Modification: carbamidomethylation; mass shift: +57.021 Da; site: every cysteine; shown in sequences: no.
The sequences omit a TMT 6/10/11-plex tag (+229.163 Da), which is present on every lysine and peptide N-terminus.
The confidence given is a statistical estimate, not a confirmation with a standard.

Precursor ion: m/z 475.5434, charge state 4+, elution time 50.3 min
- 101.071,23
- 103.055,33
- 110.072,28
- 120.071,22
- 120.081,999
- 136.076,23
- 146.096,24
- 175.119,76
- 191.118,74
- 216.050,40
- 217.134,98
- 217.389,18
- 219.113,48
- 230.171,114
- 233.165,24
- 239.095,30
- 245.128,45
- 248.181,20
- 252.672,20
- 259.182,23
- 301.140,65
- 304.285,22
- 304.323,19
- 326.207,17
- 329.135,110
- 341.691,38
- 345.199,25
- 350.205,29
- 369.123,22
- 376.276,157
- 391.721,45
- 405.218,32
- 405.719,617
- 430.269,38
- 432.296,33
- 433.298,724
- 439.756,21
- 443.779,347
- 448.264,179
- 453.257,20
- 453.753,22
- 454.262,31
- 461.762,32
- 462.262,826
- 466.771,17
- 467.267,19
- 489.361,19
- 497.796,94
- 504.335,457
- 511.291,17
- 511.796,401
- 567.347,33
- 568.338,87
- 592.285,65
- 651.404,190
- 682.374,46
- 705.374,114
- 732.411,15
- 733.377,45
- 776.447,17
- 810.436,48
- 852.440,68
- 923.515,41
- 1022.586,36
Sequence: SHIDQLVLIFAGK
Conf.: high
Modifications: only the fixed ones; Chemical formula: C83[13C]8H149N19[15N]2O22; Theoretical neutral mass: 1898.1395 Da; Mass error: +2.6 ppm; Share of listed intensity explained: 72%; Bond coverage: 11 of 12; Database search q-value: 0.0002; Protein: Ubiquilin-1 (Ubqln1, Q9JJP9); Location: 62-74; Taxon: Rattus norvegicus
Assignments: 101.071 (imm. Q) | 110.072 (imm. H) | 120.081 (imm. F) | 191.118 (internal FA-CO) | 219.113 (internal FA) | 230.171 (intact tag) | 252.672 (y3²⁺) | 326.207 (y4²⁺) | 341.691 (b4²⁺) | 376.276 (y1) | 405.719 (b5²⁺) | 433.298 (y2) | 453.257 (b6-H2O²⁺) | 453.753 (b6-NH3²⁺) | 454.262 (b2) | 462.262 (b6²⁺) | 504.335 (y3) | 511.796 (b7²⁺) | 567.347 (b3) | 568.338 (b8²⁺) | 651.404 (y4) | 682.374 (b4) | 810.436 (b5) | 923.515 (b6) | 1022.586 (b7)

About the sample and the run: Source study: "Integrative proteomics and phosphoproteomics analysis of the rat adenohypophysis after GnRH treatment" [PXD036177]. The sample analysed here came from Rattus norvegicus. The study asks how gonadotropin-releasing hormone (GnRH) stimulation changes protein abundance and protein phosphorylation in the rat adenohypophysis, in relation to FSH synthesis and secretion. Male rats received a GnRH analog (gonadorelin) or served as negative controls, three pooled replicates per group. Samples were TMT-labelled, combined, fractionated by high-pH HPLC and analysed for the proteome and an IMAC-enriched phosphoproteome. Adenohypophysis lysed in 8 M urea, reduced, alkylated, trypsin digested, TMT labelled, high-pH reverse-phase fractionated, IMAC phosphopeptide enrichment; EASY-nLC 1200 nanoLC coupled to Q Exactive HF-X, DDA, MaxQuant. Sample details: material: adenohypophysis; multiplexed conditions: negative control and GnRH (gonadorelin) treated. Digestion protease: trypsin. Fragmentation type: HCD.